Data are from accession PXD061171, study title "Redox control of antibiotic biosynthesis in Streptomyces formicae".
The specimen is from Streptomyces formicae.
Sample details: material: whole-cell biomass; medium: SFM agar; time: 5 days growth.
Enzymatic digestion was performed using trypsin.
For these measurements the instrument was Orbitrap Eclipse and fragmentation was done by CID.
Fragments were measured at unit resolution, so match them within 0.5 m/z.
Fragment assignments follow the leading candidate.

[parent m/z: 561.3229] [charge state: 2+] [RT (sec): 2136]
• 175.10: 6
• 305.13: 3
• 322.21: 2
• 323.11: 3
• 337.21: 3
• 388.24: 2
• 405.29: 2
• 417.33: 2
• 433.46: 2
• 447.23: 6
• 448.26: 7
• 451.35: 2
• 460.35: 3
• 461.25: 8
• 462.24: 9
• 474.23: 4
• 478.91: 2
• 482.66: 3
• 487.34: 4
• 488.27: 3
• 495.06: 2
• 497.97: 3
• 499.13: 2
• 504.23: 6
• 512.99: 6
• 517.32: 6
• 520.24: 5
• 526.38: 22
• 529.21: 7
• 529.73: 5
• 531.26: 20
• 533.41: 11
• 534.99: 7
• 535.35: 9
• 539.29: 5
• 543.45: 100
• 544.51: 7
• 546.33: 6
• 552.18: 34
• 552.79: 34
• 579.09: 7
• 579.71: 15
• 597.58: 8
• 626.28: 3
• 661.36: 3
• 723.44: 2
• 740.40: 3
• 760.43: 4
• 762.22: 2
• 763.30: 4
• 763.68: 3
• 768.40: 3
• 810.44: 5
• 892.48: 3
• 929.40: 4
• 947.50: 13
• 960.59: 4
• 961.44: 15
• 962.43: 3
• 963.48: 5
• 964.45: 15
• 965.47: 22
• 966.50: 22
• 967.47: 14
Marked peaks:
175.10,y1
661.36,y5
760.43,y6
461.25,b2
723.44,b4
810.44,b5
947.50,b6
433.46,a2
552.18,parent-H2O++
Peptide call: (tmtpro)-GVVYSHR
Confidence: fairly high, 95%
Not ruled out: nothing close
Modified residues: a TMTpro tag on the N-terminus | Elemental formula: C44[13C]7H81N13[15N]2O13 | Theoretical neutral mass: 1120.6314 Da | Precursor mass error: -0.1 ppm | Matched intensity: 14% | Bonds covered: 5 of 6